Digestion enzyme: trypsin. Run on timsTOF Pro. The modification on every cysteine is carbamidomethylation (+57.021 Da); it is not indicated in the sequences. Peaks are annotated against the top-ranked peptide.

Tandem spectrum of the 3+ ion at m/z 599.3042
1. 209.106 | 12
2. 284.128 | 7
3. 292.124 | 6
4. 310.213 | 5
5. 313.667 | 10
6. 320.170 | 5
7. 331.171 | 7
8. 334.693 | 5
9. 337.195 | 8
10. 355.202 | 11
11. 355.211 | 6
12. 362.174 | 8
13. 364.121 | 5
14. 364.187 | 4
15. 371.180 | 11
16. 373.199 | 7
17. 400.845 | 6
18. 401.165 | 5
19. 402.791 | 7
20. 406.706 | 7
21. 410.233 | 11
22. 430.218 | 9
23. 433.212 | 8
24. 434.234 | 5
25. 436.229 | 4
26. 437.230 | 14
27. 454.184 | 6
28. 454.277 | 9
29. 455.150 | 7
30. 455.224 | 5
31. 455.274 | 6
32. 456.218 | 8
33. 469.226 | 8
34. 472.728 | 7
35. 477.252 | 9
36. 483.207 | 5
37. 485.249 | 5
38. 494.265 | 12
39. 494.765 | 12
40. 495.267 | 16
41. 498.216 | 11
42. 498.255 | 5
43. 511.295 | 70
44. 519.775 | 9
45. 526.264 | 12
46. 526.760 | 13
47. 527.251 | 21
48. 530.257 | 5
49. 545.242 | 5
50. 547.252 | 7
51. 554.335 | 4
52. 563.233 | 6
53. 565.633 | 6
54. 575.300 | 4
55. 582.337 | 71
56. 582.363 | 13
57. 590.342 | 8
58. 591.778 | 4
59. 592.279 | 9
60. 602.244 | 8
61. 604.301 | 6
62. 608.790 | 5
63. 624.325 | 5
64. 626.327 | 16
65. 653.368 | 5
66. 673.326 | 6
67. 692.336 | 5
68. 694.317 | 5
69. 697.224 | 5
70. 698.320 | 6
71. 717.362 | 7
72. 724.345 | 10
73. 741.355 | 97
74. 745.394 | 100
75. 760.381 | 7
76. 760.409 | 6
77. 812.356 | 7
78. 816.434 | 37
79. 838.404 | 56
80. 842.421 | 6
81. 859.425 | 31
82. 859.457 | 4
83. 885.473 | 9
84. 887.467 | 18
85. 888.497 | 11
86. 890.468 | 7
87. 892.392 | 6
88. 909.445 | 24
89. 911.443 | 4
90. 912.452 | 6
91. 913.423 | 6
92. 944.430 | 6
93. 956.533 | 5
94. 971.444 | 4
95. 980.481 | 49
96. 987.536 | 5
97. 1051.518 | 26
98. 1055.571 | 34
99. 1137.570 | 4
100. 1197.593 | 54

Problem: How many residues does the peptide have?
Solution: It has 18 residues.

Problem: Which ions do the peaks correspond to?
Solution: 313.667: b6++, 355.211: y3, 362.174: b7-H2O++, 371.180: b7++, 373.199: y7++, 401.165: int(GEVD), 454.277: y4, 455.224: b9++, 494.265: y5-NH3, 498.216: int(PGEVD), 511.295: y5, 519.775: y11-NH3++, 526.264: b11++, 527.251: b5, 582.337: y6, 626.327: b6, 741.355: b7, 745.394: y7, 816.434: y8, 838.404: b8, 887.467: y9, 909.445: b9, 980.481: b10, 1051.518: b11, 1055.571: y11

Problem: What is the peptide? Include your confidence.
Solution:
1. SRPGEVDPAAAYAGVAHK, probability 99%